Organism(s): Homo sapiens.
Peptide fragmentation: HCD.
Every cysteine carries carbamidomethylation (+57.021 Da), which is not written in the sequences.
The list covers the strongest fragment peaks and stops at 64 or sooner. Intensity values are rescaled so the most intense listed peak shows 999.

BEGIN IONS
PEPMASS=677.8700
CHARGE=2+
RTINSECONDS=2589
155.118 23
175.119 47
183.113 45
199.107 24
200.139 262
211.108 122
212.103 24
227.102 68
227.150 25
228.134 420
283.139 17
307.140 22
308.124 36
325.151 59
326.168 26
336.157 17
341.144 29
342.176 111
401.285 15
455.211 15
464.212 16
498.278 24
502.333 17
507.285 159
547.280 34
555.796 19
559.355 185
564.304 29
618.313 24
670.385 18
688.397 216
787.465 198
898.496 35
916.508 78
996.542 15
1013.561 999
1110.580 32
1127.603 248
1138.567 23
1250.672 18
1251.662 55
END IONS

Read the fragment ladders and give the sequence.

The neutral mass calculated from the precursor m/z 677.8700 and charge 2+ is 1353.725 Da.

The y ions, taken from the C-terminus, build up from water plus a proton (19.018):
y1 175.119: +156.101 = R
y3 401.285: +226.166 = possibly L/I + L/I
y4 502.333: +101.048 = T
y5 559.355: +57.022 = G
y6 688.397: +129.042 = E
y7 787.465: +99.068 = V
y8 916.508: +129.043 = E
y9 1013.561: +97.053 = P
y10 1127.603: +114.042 = N
Remaining mass between the last y ion and MH+: 227.13 = possibly A + R, or L/I + N, or Q + V

b series, N-terminal residue first, counted from a proton (1.007):
b2 228.134: +227.127 = possibly A + R, or L/I + N, or Q + V
b3 342.176: +114.042 = N

Result: <gap 227.127>NPEVEGT<gap 226.166>R, incomplete where a mass is shown.

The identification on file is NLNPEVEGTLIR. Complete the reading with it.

NL weighs 227.127, for the gap of 227.127.
LI weighs 226.168, for the gap of 226.166.
Whole peptide: calculated 1353.725 Da, measured 1353.725.

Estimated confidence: 0.99
Interpreted peaks:
175.119 → y1
199.107 → PE-CO internal
200.139 → a2
211.108 → b2-NH3
212.103 → NP internal
227.102 → PE internal
228.134 → b2
325.151 → b3-NH3
326.168 → PEV internal
341.144 → NPE internal
342.176 → b3
401.285 → y3
455.211 → PEVE internal
498.278 → y9-H2O(2+)
502.333 → y4
507.285 → y9(2+)
555.796 → y10-NH3(2+)
559.355 → y5
564.304 → y10(2+)
670.385 → y6-H2O
688.397 → y6
787.465 → y7
898.496 → y8-H2O
916.508 → y8
996.542 → y9-NH3
1013.561 → y9
1110.580 → y10-NH3
1127.603 → y10